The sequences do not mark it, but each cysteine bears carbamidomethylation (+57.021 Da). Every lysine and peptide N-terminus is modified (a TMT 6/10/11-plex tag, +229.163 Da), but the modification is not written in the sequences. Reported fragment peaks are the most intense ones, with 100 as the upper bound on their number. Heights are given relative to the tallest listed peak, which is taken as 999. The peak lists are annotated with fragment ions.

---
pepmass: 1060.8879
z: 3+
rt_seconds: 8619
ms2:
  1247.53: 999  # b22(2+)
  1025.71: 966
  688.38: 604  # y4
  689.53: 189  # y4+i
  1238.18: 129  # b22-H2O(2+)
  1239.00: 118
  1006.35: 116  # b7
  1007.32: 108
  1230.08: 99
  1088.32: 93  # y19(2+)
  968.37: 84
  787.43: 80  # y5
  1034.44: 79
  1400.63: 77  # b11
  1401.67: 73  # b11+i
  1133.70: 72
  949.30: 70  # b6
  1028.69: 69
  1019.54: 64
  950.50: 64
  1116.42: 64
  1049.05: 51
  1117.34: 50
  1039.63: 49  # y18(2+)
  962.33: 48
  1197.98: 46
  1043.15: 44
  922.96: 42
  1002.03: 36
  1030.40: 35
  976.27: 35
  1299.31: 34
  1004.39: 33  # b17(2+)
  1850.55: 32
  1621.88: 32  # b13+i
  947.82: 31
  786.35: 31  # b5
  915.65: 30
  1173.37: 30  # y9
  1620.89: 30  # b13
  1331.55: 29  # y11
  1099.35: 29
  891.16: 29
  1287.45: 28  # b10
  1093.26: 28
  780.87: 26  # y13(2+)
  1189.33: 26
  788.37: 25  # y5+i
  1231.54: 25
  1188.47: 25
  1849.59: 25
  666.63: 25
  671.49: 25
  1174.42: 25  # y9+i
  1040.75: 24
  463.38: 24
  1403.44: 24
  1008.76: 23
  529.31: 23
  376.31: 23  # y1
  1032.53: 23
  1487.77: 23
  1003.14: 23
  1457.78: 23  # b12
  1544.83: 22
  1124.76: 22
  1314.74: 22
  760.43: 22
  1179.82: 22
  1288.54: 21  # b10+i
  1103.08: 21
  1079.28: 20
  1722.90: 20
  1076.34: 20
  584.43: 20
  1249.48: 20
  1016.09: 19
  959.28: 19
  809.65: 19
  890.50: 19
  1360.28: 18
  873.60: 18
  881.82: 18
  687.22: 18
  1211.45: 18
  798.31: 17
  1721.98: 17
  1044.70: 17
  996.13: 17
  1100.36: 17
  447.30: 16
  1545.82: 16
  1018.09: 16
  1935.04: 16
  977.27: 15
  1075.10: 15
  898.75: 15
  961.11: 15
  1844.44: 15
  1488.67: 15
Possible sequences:
#1 QLLSDYGPPSLGYTQGTGNSQVPQSK | confident
Elemental formula: C134[13C]8H224N34[15N]2O46 | Monoisotopic mass: 3179.6505 Da | Mass error: -2.7 ppm | Share of listed intensity explained: 46%

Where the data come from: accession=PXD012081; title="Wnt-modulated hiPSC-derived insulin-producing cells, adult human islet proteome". The sample derives from Homo sapiens. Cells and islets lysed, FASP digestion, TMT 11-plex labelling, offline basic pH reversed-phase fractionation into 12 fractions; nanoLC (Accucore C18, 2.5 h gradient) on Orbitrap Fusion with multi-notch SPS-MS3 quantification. The sample: run type: fraction series; material: hiPSC-derived pancreatic endocrine cells and adult pancreatic islets (mixed in TMT pool); extract: basic pH reversed-phase peptide fraction. Proteins were proteolysed with trypsin. The instrument was Orbitrap Fusion, and the fragmentation method was CID. MS2 resolution: low (0.5 m/z tolerance).